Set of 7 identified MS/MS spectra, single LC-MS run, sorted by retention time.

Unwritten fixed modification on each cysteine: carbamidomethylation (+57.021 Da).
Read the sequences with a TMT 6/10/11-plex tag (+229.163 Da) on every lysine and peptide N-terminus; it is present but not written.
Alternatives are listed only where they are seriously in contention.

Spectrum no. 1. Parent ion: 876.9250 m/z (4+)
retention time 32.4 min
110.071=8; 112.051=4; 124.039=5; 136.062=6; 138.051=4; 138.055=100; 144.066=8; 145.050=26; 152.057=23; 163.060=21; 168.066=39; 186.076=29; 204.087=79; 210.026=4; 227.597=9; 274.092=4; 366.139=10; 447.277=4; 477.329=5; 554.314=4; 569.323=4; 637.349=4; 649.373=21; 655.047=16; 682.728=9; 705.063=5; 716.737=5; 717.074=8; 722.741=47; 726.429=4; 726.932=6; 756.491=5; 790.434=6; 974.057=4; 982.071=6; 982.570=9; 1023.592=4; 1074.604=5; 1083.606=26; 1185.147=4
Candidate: VSQVLHEGGHNVTK with an N-glycan of about 1541 Da, composition not settled, taking the precursor as the M+1 isotope peak
Conf.: high, 90%
Precursor neutral mass: 3503.671 Da
Assignments:
110.071 → imm(H)
138.055 → HexNAc fragment oxonium
144.066 → HexNAc fragment oxonium
168.066 → HexNAc-2H2O oxonium
186.076 → HexNAc-H2O oxonium
204.087 → HexNAc oxonium
366.139 → HexHexNAc oxonium
447.277 → b6++
477.329 → y2+
637.349 → b10++
655.047 → Y0+++
722.741 → Y1+++
756.491 → b5+
790.434 → Y2+++
982.071 → Y0++
982.570 → Y0++ isotope
1083.606 → Y1++
1185.147 → Y2++

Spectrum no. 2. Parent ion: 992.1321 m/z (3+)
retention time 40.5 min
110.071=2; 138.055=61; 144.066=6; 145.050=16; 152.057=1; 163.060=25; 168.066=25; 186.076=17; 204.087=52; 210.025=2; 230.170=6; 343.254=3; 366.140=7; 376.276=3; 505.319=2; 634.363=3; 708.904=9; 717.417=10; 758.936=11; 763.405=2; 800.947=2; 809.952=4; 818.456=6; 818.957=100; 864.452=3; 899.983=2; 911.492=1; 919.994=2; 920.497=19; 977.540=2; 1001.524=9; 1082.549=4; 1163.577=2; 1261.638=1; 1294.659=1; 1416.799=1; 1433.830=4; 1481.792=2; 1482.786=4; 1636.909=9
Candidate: LNLTEEEK, glycosylated (about 1541 Da of glycan, composition uncertain)
Conf.: high, 90%
Precursor neutral mass: 2973.374 Da
Assignments:
138.055 → HexNAc fragment oxonium
144.066 → HexNAc fragment oxonium
168.066 → HexNAc-2H2O oxonium
186.076 → HexNAc-H2O oxonium
204.087 → HexNAc oxonium
230.170 → tag ion
343.254 → b1+
366.140 → HexHexNAc oxonium
376.276 → y1+
505.319 → y2+
634.363 → y3+
717.417 → Y0++
763.405 → y4+
818.957 → Y1++
864.452 → y5+
920.497 → Y2++
977.540 → y6+
1001.524 → Y3++
1082.549 → Y4++
1163.577 → Y5++
1433.830 → Y0+
1636.909 → Y1+

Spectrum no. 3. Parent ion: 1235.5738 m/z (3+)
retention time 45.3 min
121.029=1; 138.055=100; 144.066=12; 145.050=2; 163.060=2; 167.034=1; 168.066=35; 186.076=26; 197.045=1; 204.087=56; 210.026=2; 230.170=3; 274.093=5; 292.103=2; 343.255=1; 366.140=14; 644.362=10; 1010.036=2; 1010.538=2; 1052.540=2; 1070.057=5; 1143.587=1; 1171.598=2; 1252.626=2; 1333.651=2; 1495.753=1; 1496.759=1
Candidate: LWDPSSHPGIQNISR with an N-glycan of about 1769 Da, composition not settled
Conf.: high, 90%
Precursor neutral mass: 3703.700 Da
Assignments:
138.055 → HexNAc fragment oxonium
144.066 → HexNAc fragment oxonium
168.066 → HexNAc-2H2O oxonium
186.076 → HexNAc-H2O oxonium
204.087 → HexNAc oxonium
230.170 → tag ion
343.255 → b1+
366.140 → HexHexNAc oxonium
644.362 → b3+
1052.540 → b7+
1070.057 → Y1++
1171.598 → Y2++
1252.626 → Y3++
1333.651 → Y4++

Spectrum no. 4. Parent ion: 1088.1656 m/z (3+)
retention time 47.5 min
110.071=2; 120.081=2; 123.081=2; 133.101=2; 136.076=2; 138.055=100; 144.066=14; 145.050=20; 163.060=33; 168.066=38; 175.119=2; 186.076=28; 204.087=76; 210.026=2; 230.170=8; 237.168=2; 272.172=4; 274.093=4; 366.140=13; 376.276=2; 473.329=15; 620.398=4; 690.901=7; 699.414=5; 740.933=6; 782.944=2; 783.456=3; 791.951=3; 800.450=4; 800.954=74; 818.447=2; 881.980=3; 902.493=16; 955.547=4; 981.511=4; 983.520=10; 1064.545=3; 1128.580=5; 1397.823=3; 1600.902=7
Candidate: NVTAYFPK, glycosylated (about 1865 Da of glycan, composition uncertain)
Conf.: high, 90%
Precursor neutral mass: 3261.475 Da
Assignments:
120.081 → imm(F)
136.076 → imm(Y)
138.055 → HexNAc fragment oxonium
144.066 → HexNAc fragment oxonium
168.066 → HexNAc-2H2O oxonium
186.076 → HexNAc-H2O oxonium
204.087 → HexNAc oxonium
230.170 → tag ion
237.168 → y2++
366.140 → HexHexNAc oxonium
376.276 → y1+
473.329 → y2+
620.398 → y3+
699.414 → Y0++
783.456 → y4+
800.954 → Y1++
902.493 → Y2++
955.547 → y6+
983.520 → Y3++
1064.545 → Y4++
1397.823 → Y0+
1600.902 → Y1+

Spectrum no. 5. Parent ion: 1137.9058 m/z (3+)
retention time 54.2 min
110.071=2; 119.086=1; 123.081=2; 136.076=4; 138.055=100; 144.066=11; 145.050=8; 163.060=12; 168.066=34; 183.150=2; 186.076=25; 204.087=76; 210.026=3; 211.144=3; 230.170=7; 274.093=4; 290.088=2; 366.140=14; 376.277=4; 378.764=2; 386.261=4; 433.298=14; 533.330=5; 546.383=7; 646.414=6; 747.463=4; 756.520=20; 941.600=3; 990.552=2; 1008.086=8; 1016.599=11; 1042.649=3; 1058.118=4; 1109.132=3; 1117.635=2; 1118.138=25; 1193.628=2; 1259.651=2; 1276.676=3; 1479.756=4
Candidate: GVFITNETGQPLIGK, glycosylated (about 1379 Da of glycan, composition uncertain), taking the precursor as the M+1 isotope peak
Conf.: high, 90%
Precursor neutral mass: 3410.696 Da
Assignments:
138.055 → HexNAc fragment oxonium
144.066 → HexNAc fragment oxonium
168.066 → HexNAc-2H2O oxonium
183.150 → int PL-CO
186.076 → HexNAc-H2O oxonium
204.087 → HexNAc oxonium
211.144 → int PL
230.170 → tag ion
366.140 → HexHexNAc oxonium
376.277 → y1+
378.764 → y5++
386.261 → b2+
433.298 → y2+
533.330 → b3+
546.383 → y3+
646.414 → b4+
747.463 → b5+
756.520 → y5+
941.600 → y7+
990.552 → b7+
1016.599 → Y0++
1042.649 → y8+
1118.138 → Y1++
1259.651 → b10-NH3+
1276.676 → b10+

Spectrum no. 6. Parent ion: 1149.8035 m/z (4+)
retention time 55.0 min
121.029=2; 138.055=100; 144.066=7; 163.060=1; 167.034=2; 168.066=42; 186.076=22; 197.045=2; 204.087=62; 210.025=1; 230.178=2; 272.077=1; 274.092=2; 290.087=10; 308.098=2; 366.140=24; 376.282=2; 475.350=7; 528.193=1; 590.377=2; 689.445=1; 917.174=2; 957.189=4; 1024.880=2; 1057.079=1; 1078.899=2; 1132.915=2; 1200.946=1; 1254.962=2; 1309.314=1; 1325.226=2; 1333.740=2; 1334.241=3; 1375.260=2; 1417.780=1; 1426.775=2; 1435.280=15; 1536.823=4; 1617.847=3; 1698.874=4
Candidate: INVSYTGERPSSNMVIVDVK plus an N-glycan near 1930 Da; its composition is open
Conf.: high, 90%
Precursor neutral mass: 4595.185 Da
Assignments:
138.055 → HexNAc fragment oxonium
144.066 → HexNAc fragment oxonium
168.066 → HexNAc-2H2O oxonium
186.076 → HexNAc-H2O oxonium
204.087 → HexNAc oxonium
290.087 → NeuGc-H2O oxonium
308.098 → NeuGc oxonium
366.140 → HexHexNAc oxonium
376.282 → y1+
475.350 → y2+
528.193 → Hex2HexNAc oxonium
590.377 → y3+
689.445 → y4+
957.189 → Y1+++
1024.880 → Y2+++
1078.899 → Y3+++
1132.915 → Y4+++
1333.740 → Y0++
1334.241 → Y0++ isotope
1435.280 → Y1++
1536.823 → Y2++
1617.847 → Y3++
1698.874 → Y4++

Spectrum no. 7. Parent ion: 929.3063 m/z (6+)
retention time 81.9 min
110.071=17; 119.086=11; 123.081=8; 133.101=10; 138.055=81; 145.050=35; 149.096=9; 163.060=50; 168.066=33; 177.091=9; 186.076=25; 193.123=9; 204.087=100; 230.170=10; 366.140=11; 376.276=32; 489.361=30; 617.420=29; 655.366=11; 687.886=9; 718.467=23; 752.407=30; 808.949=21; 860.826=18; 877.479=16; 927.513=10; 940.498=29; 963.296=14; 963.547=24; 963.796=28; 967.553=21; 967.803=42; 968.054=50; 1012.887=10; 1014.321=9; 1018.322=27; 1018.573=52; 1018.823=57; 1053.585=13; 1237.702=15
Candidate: YVYVADILAHEIHVLEKQPNMN[Glycan:HexNAc2Hex8]LTQLK selected as M+1
Conf.: high, 90%
Molecular formula: C233[13C]12H397N42[15N]3O97S; Backbone bonds with an ion: 14 of 26; Species: Mus musculus; Precursor neutral mass: 5569.794 Da (M+1 peak); Order not shown by the fragments: Y1-Y3, V4-D6, L8-A9, V14-Q18, P19-N22
Assignments:
110.071 → imm(H)
138.055 → HexNAc fragment oxonium
168.066 → HexNAc-2H2O oxonium
186.076 → HexNAc-H2O oxonium
204.087 → HexNAc oxonium
230.170 → tag ion
366.140 → HexHexNAc oxonium
376.276 → y1+
489.361 → y2+
617.420 → y3+
655.366 → b3+
687.886 → b10++
718.467 → y4+
752.407 → b11++
808.949 → b12++
860.826 → b18+++
877.479 → b13++
940.498 → b6+
967.553 → Y0++++
967.803 → Y0++++ isotope
968.054 → Y0++++ 2nd isotope
1012.887 → b22+++
1018.322 → Y1++++
1018.573 → Y1++++ isotope
1018.823 → Y1++++ 2nd isotope
1053.585 → b7+
1237.702 → b9+

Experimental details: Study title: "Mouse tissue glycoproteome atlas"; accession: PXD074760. Organism(s): Mus musculus. Experimental condition: strain: C57BL/6N; material: small intestine; extract: glycopeptide enriched (ZIC-HILIC); sex: 5 male and 5 female mice plus pooled reference in one TMT set. Protein digestion was performed with trypsin. Recorded with HCD fragmentation (instrument: Orbitrap Exploris 240).